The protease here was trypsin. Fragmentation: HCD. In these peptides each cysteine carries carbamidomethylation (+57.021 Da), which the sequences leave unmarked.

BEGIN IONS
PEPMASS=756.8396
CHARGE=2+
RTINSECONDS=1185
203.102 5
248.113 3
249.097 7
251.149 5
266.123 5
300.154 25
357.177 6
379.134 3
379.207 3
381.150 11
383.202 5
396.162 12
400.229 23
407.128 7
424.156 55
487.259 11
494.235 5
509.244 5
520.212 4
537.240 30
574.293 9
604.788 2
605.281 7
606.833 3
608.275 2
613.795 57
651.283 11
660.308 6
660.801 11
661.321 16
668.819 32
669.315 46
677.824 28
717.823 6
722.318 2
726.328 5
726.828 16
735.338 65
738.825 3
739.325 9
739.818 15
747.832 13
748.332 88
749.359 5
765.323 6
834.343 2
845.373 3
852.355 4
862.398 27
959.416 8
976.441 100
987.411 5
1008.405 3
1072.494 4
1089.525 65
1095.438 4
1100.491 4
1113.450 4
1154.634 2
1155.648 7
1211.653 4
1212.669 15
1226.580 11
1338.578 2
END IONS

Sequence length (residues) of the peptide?
13 residues in total.

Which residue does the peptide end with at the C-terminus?
Arginine, symbol R.

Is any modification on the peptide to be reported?
Yes, list carbamylation on the N-terminus.

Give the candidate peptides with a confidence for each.
#1 [+43.0058]-DQHLNNSSSSPQR	almost certain, 99%

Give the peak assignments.
ion	m/z
y3	400.229
y4	487.259
y5	574.293
y6	661.321
y8	862.398
y9	976.441
y10	1089.525
y11	1226.580
y11^2	613.795
y12^2	677.824
b3	424.156
b4	537.240
b5	651.283
b6	765.323
b7	852.355
b10	1113.450
y3-17	383.202
y8-17	845.373
y9-17	959.416
y10-17	1072.494
y11-18^2	604.788
y11-17^2	605.281
y12-18^2	668.819
y12-17^2	669.315
b3-17	407.128
b4-17	520.212
b7-18	834.343
b9-18	1008.405
b10-18	1095.438
a3	396.162
a4	509.244
precursor-18^2	747.832
precursor-17^2	748.332
int(HL)	251.149
int(QH)	266.123
int(QHL)	379.207

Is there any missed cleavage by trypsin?
There are none.

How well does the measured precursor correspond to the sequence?
The computed m/z is 756.8429; the error is therefore -4.4 ppm.

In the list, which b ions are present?
b3, b4, b5, b6, b7 and b10.

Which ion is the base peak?
m/z 976.441 corresponds to y9, i.e. the last 9 residues (NNSSSSPQR), charge 1+.